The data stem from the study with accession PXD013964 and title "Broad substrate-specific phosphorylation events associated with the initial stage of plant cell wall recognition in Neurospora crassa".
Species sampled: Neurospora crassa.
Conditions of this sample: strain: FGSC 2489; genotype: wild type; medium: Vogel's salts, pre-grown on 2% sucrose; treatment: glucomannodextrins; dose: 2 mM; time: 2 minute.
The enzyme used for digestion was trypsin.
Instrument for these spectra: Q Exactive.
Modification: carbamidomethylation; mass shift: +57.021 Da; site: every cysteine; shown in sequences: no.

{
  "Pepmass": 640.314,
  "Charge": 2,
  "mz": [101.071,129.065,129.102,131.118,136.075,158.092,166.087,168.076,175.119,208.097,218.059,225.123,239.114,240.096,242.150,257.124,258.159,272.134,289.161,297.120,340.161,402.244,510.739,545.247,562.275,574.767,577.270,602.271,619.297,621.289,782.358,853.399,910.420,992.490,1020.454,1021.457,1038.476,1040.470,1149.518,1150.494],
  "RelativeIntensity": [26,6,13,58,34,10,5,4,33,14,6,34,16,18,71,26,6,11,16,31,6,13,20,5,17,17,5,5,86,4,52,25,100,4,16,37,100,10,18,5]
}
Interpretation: IQQGAYGCLNR
ID confidence: 99%
PTMs: only the fixed ones
Formula: C53H86N18O17S
Calculated monoisotopic mass: 1278.6139 Da
Intensity explained: 74%
Bonds covered: 9 of 10
Source protein: Importin-95 (NCU02011, Q7SFM1)
Position in protein: 240-250
Species: Neurospora crassa
Measured neutral mass: 1278.613 Da
Labelled peaks:
imm. Q: 101.071
int(GA): 129.065
imm. Y: 136.075
y1-NH3: 158.092
y1: 175.119
int(GC): 218.059
b2-NH3: 225.123
b2: 242.150
int(QQ): 257.124
y2-NH3: 272.134
y2: 289.161
y3: 402.244
y4-NH3: 545.247
y4: 562.275
y5-NH3: 602.271
y5: 619.297
y6: 782.358
y7: 853.399
y8: 910.420
y9-NH3: 1021.457
y9: 1038.476
y10-NH3: 1149.518